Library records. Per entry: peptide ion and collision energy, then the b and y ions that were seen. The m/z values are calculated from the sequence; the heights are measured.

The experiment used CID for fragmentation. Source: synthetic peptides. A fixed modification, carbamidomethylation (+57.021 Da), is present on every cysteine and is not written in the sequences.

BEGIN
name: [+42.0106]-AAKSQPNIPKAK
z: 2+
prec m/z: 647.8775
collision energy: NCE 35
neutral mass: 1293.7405
"mz","rel_int","annotation"
"218.150","500","y2"
"313.187","500","b3"
"346.245","300","y3"
"370.190","100","b7++"
"384.242","100","y7++"
"400.219","800","b4"
"426.732","400","b8++"
"443.298","9302","y4"
"475.259","200","b9++"
"491.788","700","y9++"
"528.278","2300","b5"
"539.306","200","b10++"
"556.382","2800","y5"
"574.825","2200","b11++"
"591.354","2500","y11++"
"625.330","1100","b6"
"670.425","500","y6"
"739.373","1600","b7"
"767.477","10000","y7"
"852.457","4399","b8"
"895.536","1000","y8"
"949.510","200","b9"
"982.568","6499","y9"
"1077.605","800","b10"
"1110.663","200","y10"
"1148.642","300","b11"
END

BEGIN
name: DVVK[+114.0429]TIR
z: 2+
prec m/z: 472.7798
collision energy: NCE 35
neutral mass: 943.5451
"mz","rel_int","annotation"
"175.119","3501","y1"
"215.103","200","b2"
"288.203","200","y2"
"314.171","1500","b3"
"316.198","400","y4++"
"329.182","200","b5++"
"365.732","200","y5++"
"385.724","400","b6++"
"389.251","8101","y3"
"415.266","10000","y6++"
"556.309","3999","b4"
"631.389","7900","y4"
"657.357","200","b5"
"770.441","3899","b6"
"829.525","100","y6"
END

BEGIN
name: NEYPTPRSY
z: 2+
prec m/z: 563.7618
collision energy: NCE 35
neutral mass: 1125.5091
"mz","rel_int","annotation"
"244.093","1801","b2"
"360.687","300","y6++"
"407.156","7202","b3"
"429.709","700","b7++"
"442.219","2000","y7++"
"473.225","300","b8++"
"504.209","100","b4"
"522.267","900","y4"
"605.257","300","b5"
"623.315","200","y5"
"702.309","100","b6"
"720.367","10000","y6"
"883.431","2400","y7"
END

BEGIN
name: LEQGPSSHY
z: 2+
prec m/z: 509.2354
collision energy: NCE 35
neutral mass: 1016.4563
"mz","rel_int","annotation"
"182.081","300","y1"
"243.134","6401","b2"
"295.632","500","y5++"
"319.140","300","y2"
"371.193","3601","b3"
"388.172","6699","y7++"
"406.172","1100","y3"
"418.698","1000","b8++"
"428.214","2200","b4"
"452.693","1200","y8++"
"493.204","600","y4"
"590.257","4199","y5"
"612.299","200","b6"
"647.278","10000","y6"
"699.331","100","b7"
"775.337","8701","y7"
"836.390","400","b8"
"904.380","500","y8"
END

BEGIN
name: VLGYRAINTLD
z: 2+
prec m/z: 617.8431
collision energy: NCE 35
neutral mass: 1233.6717
"mz","rel_int","annotation"
"213.160","700","b2"
"247.129","1000","y2"
"270.181","200","b3"
"330.695","200","b6++"
"348.177","500","y3"
"433.245","200","b4"
"444.259","800","b8++"
"462.219","1801","y4"
"483.256","200","y8++"
"494.782","5698","b9++"
"511.767","600","y9++"
"551.324","10000","b10++"
"568.309","1100","y10++"
"575.304","500","y5"
"589.346","2200","b5"
"646.341","400","y6"
"660.383","600","b6"
"773.467","4700","b7"
"802.442","600","y7"
"887.510","2400","b8"
"965.505","300","y8"
"988.557","4600","b9"
"1022.527","3201","y9"
"1101.641","200","b10"
END

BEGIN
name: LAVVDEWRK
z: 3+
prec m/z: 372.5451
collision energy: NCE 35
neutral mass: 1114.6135
"mz","rel_int","annotation"
"185.128","1000","b2"
"245.150","200","y3++"
"309.672","500","y4++"
"416.719","800","y6++"
"466.253","10000","y7++"
"498.292","100","b5"
"501.772","4299","y8++"
END

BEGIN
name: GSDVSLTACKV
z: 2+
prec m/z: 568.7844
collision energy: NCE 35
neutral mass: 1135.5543
"mz","rel_int","annotation"
"246.181","1000","y2"
"260.088","700","b3"
"346.194","200","y6++"
"359.156","1899","b4"
"406.212","1700","y3"
"439.244","700","y8++"
"446.188","1200","b5"
"477.249","2500","y4"
"496.758","1899","y9++"
"510.245","3301","b10++"
"540.274","3301","y10++"
"559.272","10000","b6"
"578.297","2900","y5"
"660.320","1200","b7"
"691.381","1400","y6"
"731.357","700","b8"
"778.413","4600","y7"
"877.481","500","y8"
"891.388","1200","b9"
"992.508","300","y9"
"1019.483","500","b10"
END

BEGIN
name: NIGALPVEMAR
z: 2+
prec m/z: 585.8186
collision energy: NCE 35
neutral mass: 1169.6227
"mz","rel_int","annotation"
"228.134","1801","b2"
"285.156","600","b3"
"356.193","1700","b4"
"377.197","100","y3"
"469.277","3999","b5"
"472.255","200","y9++"
"506.239","200","y4"
"528.797","500","y10++"
"702.360","8901","y6"
"815.444","3000","y7"
"886.482","800","y8"
"925.481","100","b9"
"943.503","10000","y9"
END

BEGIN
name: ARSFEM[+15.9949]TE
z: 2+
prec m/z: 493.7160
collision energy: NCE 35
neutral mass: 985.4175
"mz","rel_int","annotation"
"148.060","2338","y1"
"228.146","2338","b2"
"249.108","6753","y2"
"315.178","260","b3"
"369.666","390","b6++"
"396.144","3118","y3"
"420.189","7012","b7++"
"458.197","519","y7++"
"462.246","7144","b4"
"525.186","1169","y4"
"591.289","4934","b5"
"672.255","260","y5"
"738.324","10000","b6"
"759.287","2338","y6"
"839.372","9609","b7"
END

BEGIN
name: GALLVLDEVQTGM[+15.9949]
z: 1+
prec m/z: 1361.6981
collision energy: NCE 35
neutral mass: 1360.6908
"mz","rel_int","annotation"
"452.181","600","y4"
"454.302","500","b5"
"551.249","600","y5"
"567.386","800","b6"
"680.292","800","y6"
"682.413","1200","b7"
"795.319","1000","y7"
"811.456","3301","b8"
"908.403","1300","y8"
"910.524","10000","b9"
"1007.471","700","y9"
"1038.583","3201","b10"
"1120.555","500","y10"
"1139.631","7998","b11"
"1196.652","3101","b12"
"1233.640","500","y11"
END

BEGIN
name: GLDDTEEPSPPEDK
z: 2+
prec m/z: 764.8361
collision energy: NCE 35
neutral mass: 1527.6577
"mz","rel_int","annotation"
"262.140","400","y2"
"286.140","200","b3"
"391.182","100","y3"
"401.167","500","b4"
"488.235","1000","y4"
"502.214","1000","b5"
"585.288","10000","y5"
"631.257","1700","b6"
"672.320","800","y6"
"679.783","700","y12++"
"769.373","900","y7"
"857.352","300","b8"
"898.415","4399","y8"
"944.384","4700","b9"
"1027.458","2000","y9"
"1041.437","400","b10"
"1128.505","1200","y10"
"1138.490","100","b11"
"1243.532","600","y11"
"1267.532","800","b12"
"1358.559","500","y12"
"1382.559","400","b13"
END